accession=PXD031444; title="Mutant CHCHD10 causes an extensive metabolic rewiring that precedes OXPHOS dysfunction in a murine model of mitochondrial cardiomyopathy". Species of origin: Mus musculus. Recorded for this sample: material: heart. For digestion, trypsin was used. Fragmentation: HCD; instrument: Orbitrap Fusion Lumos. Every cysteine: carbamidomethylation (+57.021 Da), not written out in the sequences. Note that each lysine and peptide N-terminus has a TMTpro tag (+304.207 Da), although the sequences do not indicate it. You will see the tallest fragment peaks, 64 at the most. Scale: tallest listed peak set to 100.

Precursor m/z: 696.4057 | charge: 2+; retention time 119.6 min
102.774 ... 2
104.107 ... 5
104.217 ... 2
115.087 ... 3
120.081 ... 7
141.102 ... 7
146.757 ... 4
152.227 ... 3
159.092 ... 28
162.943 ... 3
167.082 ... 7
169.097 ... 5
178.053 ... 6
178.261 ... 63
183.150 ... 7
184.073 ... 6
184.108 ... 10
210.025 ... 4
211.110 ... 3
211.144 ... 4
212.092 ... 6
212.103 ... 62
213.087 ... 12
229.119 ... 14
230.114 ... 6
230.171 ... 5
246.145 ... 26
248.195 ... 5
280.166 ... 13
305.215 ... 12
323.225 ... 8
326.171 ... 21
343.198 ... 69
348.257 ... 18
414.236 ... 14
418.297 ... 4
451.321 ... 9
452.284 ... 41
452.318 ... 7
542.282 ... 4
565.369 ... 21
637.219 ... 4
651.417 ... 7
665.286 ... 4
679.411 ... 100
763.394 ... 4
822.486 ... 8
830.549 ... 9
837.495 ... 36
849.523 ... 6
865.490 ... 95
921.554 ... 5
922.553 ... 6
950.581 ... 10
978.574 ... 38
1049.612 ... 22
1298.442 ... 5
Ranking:
  FLNWIAPNL, 0.99
Precursor error: +2.5 ppm | Share of listed intensity explained: 70% | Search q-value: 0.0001 | Organism: Mus musculus | Neutral mass: 1390.797 Da
Peak assignments:
246.15 → y2+
343.20 → y3+
414.24 → y4+
452.28 → b1+
565.37 → b2+
679.41 → b3+
865.49 → b4+
978.57 → b5+
1049.61 → b6+
229.12 → y2-NH3+
326.17 → y3-NH3+
651.42 → a3+
837.50 → a4+
950.58 → a5+
141.10 → AP-CO internal
169.10 → AP internal
184.11 → PN-CO internal
212.10 → PN internal
120.08 → imm(F)
159.09 → imm(W)
305.22 → tag ion